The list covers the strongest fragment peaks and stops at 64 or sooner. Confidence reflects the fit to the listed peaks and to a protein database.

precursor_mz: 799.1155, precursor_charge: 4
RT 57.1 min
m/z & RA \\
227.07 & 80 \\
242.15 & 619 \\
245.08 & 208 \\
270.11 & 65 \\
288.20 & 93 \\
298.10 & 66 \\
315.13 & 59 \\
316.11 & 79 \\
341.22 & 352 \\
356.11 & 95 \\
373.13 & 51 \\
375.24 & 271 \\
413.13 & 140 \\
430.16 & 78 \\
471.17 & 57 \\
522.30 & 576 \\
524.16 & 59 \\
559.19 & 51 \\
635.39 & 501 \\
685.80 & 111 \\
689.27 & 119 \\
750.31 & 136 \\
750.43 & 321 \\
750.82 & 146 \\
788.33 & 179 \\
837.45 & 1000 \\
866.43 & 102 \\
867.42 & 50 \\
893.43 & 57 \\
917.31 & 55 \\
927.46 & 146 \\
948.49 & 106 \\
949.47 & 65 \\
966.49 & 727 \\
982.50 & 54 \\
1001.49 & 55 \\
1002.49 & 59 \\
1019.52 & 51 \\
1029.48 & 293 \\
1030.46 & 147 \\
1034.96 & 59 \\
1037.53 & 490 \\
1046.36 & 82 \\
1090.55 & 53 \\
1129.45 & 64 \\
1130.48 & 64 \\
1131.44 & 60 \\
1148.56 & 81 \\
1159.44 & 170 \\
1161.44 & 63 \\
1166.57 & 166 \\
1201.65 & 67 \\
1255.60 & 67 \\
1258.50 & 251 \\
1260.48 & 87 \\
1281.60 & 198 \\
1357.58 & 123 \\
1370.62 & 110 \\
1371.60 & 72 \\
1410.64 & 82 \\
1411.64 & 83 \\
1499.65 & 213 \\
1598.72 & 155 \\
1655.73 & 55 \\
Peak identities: 227.07 [internal ED-H2O] | 242.15 [b2] | 245.08 [internal ED] | 288.20 [y2] | 298.10 [internal DEA-H2O] | 315.13 [internal GQE] | 316.11 [internal DEA] | 341.22 [b3] | 373.13 [internal QED] | 375.24 [y3] | 430.16 [internal GQED] | 471.17 [internal PEDE] | 522.30 [y4] | 635.39 [y5] | 685.80 [b11²⁺] | 837.45 [y7] | 866.43 [b7] | 948.49 [y8-H2O] | 966.49 [y8] | 1001.49 [a8] | 1002.49 [a8 13C] | 1019.52 [y9-H2O] | 1029.48 [b8] | 1037.53 [y9] | 1148.56 [y10-H2O] | 1166.57 [y10] | 1281.60 [y11] | 1410.64 [y12] | 1411.64 [y12 13C] | 1499.65 [b12] | 1598.72 [b13] | 1655.73 [b14]
First choice: (+57.02)-ALVLDC(+57.02)HYPEDEVGQEDEAESDIFSIR
Assignment confidence: 65%

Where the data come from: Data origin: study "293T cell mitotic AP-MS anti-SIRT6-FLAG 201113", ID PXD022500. The sample was sourced from Homo sapiens. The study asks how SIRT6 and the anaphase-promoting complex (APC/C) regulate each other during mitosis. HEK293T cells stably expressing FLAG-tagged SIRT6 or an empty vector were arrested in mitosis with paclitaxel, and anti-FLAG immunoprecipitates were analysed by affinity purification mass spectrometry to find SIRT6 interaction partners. Experimental condition: strain: HEK293T; material: cells; treatment: paclitaxel (mitotic arrest); time: mitosis; medium: DMEM with 10% fetal bovine serum; extract: anti-FLAG immunoprecipitation, in-gel digest. Cleaved with trypsin. Instrument used: Q Exactive HF. Fragmentation used: HCD.